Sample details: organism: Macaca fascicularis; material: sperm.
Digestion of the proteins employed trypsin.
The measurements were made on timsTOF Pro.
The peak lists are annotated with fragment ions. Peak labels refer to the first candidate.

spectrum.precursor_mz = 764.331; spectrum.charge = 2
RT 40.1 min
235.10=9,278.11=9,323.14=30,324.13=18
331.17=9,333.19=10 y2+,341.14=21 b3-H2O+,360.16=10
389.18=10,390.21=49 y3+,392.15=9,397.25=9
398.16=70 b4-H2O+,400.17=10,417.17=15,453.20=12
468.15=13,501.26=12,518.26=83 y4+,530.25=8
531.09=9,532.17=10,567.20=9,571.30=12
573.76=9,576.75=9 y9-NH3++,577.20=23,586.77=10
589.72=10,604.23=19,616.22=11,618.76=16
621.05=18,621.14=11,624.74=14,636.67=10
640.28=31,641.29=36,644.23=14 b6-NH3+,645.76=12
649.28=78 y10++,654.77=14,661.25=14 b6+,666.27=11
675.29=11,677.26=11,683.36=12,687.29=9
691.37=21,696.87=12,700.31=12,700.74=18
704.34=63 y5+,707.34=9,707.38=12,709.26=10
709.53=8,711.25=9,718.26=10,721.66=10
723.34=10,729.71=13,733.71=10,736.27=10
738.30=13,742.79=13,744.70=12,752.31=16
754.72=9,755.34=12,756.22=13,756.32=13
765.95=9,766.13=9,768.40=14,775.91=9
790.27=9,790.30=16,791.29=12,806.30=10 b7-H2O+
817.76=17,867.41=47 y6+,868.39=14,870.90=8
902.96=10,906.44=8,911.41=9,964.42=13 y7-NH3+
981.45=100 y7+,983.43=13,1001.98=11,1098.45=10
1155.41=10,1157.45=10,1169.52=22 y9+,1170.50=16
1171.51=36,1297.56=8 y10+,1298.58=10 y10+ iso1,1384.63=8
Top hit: ETQGMNYWQGWK, firm
Backbone bonds with an ion: 8 of 11